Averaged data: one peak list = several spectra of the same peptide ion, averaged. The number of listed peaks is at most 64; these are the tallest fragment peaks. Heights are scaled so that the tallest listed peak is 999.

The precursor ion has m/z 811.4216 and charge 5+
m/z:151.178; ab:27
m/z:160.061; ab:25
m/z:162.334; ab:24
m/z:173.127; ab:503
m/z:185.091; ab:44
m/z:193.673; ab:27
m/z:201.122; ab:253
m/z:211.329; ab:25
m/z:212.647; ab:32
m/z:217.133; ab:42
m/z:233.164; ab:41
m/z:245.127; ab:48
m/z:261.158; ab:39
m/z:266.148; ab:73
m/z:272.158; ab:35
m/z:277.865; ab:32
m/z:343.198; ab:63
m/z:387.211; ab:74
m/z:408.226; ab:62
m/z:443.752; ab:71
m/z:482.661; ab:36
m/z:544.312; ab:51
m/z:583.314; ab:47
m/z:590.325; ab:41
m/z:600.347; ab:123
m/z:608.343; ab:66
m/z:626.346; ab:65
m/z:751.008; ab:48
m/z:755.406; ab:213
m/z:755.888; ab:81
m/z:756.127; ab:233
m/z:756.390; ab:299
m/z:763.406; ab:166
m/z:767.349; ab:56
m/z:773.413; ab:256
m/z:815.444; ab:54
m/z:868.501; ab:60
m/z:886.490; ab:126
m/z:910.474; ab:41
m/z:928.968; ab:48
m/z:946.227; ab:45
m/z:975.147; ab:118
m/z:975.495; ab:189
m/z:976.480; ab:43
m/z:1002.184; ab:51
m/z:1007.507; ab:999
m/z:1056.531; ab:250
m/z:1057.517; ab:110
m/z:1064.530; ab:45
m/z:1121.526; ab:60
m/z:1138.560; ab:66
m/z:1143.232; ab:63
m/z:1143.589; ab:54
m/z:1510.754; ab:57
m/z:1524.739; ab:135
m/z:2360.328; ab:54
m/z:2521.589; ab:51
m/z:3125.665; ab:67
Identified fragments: 173.127: a2 | 185.091: internal PS | 201.122: b2 | 217.133: internal FP-CO | 233.164: internal FI-CO | 245.127: internal FP | 261.158: internal FI | 272.158: b3 | 343.198: b4 | 408.226: internal FIF | 544.312: internal PSVFI | 583.314: y5-NH3 | 600.347: y5 | 608.343: b7-H2O | 626.346: b7 | 755.406: b8-H2O | 763.406: y6 | 773.413: b8 | 868.501: b9-H2O | 886.490: b9 | 910.474: y7 | 975.147: y26^3+ | 975.495: y26^3+ iso1 | 1007.507: y27^3+ | 1056.531: y28^3+ | 1121.526: y9-NH3 | 1138.560: y9 | 1143.232: y30^3+ | 1510.754: y27^2+ | 1524.739: y12
Ranked matches:
#1 TVAAPSVFIFPPSDEQLKSGTASVVC[+57.0215]LLNNFYPREAK, fairly confident, 90%
Mods: carbamidomethylation on C26 | Formula: C184H286N46O55S | Monoisotopic mass: 4052.0717 Da | Explained intensity: 70%

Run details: Fragmentation | HCD.